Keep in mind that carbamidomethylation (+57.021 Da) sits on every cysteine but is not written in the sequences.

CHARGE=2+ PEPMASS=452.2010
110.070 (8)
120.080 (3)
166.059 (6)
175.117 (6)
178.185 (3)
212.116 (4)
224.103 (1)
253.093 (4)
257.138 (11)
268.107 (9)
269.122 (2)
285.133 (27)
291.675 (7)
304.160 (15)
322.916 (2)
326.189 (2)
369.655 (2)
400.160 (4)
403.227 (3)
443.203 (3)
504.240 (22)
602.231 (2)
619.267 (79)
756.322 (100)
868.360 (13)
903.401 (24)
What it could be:
#1 FHDAEER (very high)
Modified residues: none
Elemental formula: C38H54N12O14
Calculated monoisotopic mass: 902.3882 Da
Bond coverage: 5 of 6
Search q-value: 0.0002
From protein: LD29322p (Dmel\CG8507, Q9VH64)
Species: Drosophila melanogaster
Neutral mass: 902.387 Da
Peak assignments: 110.070 immonium H | 120.080 immonium F | 175.117 y1 | 253.093 int. HD | 257.138 a2 | 285.133 b2 | 304.160 y2 | 369.655 y6-H2O++ | 400.160 b3 | 504.240 y4 | 602.231 y5-NH3 | 619.267 y5 | 756.322 y6

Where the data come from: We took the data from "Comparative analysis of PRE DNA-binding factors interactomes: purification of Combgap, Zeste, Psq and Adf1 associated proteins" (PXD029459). Sample origin: Drosophila melanogaster. Affinity purification coupled to mass spectrometry was used to identify proteins associated with four Polycomb Response Element DNA-binding factors (Combgap, Psq, Zeste and Adf1) in Drosophila. Nuclear extracts from S2 cells were immunoprecipitated with polyclonal antibodies against each factor or with non-immune rabbit IgG as a control, each in triplicate. Sample details: strain: S2 cells; material: nuclear extract; extract: immunoprecipitation eluate. Proteins were cut into peptides with trypsin. Instrument | Orbitrap Fusion Lumos.